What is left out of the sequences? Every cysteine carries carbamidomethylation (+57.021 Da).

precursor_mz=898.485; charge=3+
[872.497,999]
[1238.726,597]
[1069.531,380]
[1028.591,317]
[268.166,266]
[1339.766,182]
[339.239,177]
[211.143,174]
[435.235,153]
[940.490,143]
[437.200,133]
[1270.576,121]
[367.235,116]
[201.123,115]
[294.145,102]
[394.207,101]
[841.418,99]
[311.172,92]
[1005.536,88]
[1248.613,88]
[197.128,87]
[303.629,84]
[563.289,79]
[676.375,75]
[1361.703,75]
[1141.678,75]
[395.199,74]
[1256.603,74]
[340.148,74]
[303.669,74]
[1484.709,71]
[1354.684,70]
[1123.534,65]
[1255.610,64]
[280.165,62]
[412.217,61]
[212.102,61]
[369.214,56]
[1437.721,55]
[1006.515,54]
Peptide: LISHM(ox)GSVVEWVTPLGVPVIQPYR
Confidence: confident, 99%
PTMs: oxidation on M5 | Formula: C125H197N31O33S | Calculated mass: 2692.4411 Da | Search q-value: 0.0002 | Protein's organism: Homo sapiens | Residues whose order the peaks leave open: L1-V8, G16-V17, P18-V19, P22-R24
Assignments:
197.128	internal-VP
201.123	internal-IS
211.143	internal-PL
268.166	internal-PLG
367.235	internal-PLGV
369.214	internal-TPLG
412.217	b8-H2O++
435.235	y3
563.289	y4
676.375	y5
841.418	b8
872.497	y7
940.490	b9
1005.536	b10-CH4SO
1028.591	y9
1069.531	b10
1141.678	y10
1238.726	y11
1255.610	b11
1256.603	b11 iso1
1339.766	y12
1354.684	b12
1437.721	b13-H2O

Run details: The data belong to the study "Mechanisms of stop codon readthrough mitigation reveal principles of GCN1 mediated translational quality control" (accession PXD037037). Species listed for the study: Caenorhabditis elegans and Homo sapiens. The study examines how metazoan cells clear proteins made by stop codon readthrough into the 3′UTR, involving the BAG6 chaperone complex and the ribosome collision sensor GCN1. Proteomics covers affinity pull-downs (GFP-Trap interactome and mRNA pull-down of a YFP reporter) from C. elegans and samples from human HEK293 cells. The enzyme used for digestion was trypsin. Acquisition: HCD on Q Exactive HF.